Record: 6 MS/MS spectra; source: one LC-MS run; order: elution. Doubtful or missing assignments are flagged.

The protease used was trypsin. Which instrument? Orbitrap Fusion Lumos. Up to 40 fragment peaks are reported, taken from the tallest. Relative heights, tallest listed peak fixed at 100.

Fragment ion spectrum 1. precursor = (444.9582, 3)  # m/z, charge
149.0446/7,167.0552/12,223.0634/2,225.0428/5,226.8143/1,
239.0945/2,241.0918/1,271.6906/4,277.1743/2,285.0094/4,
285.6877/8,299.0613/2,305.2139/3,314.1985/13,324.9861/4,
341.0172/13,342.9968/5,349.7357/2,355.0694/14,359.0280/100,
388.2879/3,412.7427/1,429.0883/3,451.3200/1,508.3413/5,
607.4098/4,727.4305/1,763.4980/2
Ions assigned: 451.32 (y1 +K(+304.21)), 508.34 (y2 +G), 607.41 (y3 +V), 763.50 (y5 +GV), 285.69 (b2^2 +(+304.21)-KH), 314.20 (b3^2 +G), 277.17 (b2-NH3^2), 305.21 (cleaved tag)
Rank 1: (+304.21)-KHGVVGK(+304.21)
Confidence: 0.40
Lower-ranked matches: K(+304.21)HGVVGK(+304.21) 0.40; another sequence or form 0.20

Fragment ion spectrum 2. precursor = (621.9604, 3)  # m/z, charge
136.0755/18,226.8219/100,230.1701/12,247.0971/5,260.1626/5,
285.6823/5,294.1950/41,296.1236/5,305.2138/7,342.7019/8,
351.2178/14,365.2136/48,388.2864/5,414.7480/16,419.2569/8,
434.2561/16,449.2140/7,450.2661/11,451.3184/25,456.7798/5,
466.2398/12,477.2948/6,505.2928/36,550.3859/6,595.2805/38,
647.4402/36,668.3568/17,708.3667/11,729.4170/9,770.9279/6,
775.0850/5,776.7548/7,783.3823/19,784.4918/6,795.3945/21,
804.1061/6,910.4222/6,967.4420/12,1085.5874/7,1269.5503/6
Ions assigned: 466.24 (y3 +W(+3.99)TR), 595.28 (y4 +E), 708.37 (y5 +I), 795.39 (y6 +S), 910.42 (y7 +D), 967.44 (y8 +G), 434.26 (b1 +(+304.21)-E), 505.29 (b2 +A), 668.36 (b3 +Y), 783.38 (b4 +D), 449.21 (y3-NH3), 477.29 (a2), 136.08 (Y immonium), 305.21 (cleaved tag)
Rank 1: (+304.21)-EAYDNGDSIEW(+3.99)TR
Confidence: 0.85
Lower-ranked matches: another sequence or form 0.15
Chemical formula: C73[13C]7H119N19[15N]2O30
Backbone bonds with an ion: 10 of 12
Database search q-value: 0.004
Protein match: Cytochrome c3 (Bd1607, Q6MMM0)

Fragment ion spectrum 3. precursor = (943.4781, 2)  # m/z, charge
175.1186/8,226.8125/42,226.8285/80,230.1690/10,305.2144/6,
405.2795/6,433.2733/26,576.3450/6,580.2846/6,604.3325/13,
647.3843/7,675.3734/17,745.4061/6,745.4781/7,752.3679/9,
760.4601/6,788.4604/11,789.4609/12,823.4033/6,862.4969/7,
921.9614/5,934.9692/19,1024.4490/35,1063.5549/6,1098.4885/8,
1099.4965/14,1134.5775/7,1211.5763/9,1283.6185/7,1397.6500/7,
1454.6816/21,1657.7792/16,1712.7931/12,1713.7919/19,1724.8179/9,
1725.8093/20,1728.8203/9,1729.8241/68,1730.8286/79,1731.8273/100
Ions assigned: 175.12 (y1 +R), 580.28 (y6), 752.37 (y8 +TA), 823.40 (y9 +A), 1098.49 (y11 +GW(+31.99)), 1211.58 (y12 +L), 433.27 (b1 +(+304.21)-Q), 604.33 (b3 +GN), 675.37 (b4 +A), 788.46 (b5 +L), 1063.55 (b7 +GW(+31.99)), 1134.58 (b8 +A), 1024.45 (y10-NH3), 405.28 (a1), 576.35 (a3), 760.46 (a5), 934.97 (prec-NH3^2), 305.21 (cleaved tag)
Rank 1: (+304.21)-QGNALGW(+31.99)ATAGGSGFR
Confidence: 0.90
Chemical formula: C75[13C]7H125N23[15N]2O26
Backbone bonds with an ion: 8 of 15
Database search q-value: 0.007

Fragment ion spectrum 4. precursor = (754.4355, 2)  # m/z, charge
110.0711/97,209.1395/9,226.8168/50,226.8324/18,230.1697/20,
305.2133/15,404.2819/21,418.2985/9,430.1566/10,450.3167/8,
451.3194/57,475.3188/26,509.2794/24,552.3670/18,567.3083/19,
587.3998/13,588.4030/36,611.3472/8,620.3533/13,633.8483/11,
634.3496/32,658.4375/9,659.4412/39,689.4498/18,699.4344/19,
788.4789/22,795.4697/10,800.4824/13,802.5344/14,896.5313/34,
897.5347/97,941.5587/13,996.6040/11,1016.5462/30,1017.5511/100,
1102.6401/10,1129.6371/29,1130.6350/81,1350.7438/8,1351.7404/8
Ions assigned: 418.30 (b1 +(+304.21)-L), 475.32 (b2 +G), 588.40 (b3 +I), 659.44 (b4 +A), 788.48 (b5 +E), 305.21 (cleaved tag)
Rank 1: (+304.21)-LGIAELNVMSR selected as M+1
Confidence: 0.30
Lower-ranked matches: (+304.21)-FN(+0.98)TLFEK(+304.21) 0.15; another sequence or form 0.55

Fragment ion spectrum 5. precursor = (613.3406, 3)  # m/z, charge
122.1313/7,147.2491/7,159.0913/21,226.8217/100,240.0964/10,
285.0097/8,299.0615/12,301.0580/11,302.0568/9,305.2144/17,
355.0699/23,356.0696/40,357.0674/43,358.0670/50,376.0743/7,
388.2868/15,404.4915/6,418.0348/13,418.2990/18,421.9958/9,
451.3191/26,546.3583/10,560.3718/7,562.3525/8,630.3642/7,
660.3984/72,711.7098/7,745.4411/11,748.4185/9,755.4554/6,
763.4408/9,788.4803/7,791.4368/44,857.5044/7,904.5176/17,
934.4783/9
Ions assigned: 451.32 (y1 +K(+304.21)), 748.42 (y4 +D(-18.01)AE), 934.48 (y5 +W), 418.30 (b1 +(+304.21)-I), 546.36 (b3 +GA), 660.40 (b4 +N), 791.44 (b5 +M), 904.52 (b6 +I), 562.35 (y2-H2O), 763.44 (a5), 159.09 (W immonium), 305.21 (cleaved tag)
Rank 1: (+304.21)-IGANMIWD(-18.01)AEK(+304.21)
Confidence: 0.45
Lower-ranked matches: (+304.21)-IGANMIWDAE(-18.01)K(+304.21) 0.40

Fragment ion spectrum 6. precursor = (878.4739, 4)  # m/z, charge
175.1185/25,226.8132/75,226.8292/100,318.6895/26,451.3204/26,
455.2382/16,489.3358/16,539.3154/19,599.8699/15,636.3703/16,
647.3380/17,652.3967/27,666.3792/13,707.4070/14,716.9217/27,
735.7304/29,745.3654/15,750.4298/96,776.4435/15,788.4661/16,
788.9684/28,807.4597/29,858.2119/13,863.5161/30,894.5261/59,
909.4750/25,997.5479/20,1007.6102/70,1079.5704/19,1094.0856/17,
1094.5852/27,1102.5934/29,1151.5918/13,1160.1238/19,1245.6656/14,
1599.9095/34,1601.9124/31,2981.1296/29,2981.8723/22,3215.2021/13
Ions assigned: 175.12 (y1 +R), 997.55 (y8), 788.47 (y13^2), 1102.59 (y20^2), 489.34 (b2 +(+304.21)-AI), 636.37 (b3 +M(+15.99)), 707.41 (b4 +A), 909.48 (b6 +SD), 1079.57 (b8 +LG), 1094.09 (y20-NH3^2), 788.97 (y13^2 isotope), 1094.59 (y20-NH3^2 isotope)
Rank 1: (+304.21)-AIM(+15.99)ASDLGLNPNSAGSDIRVPLPPLTEERR selected as M+1
Confidence: 0.90
Chemical formula: C144[13C]7H254N42[15N]2O49S
Backbone bonds with an ion: 9 of 29
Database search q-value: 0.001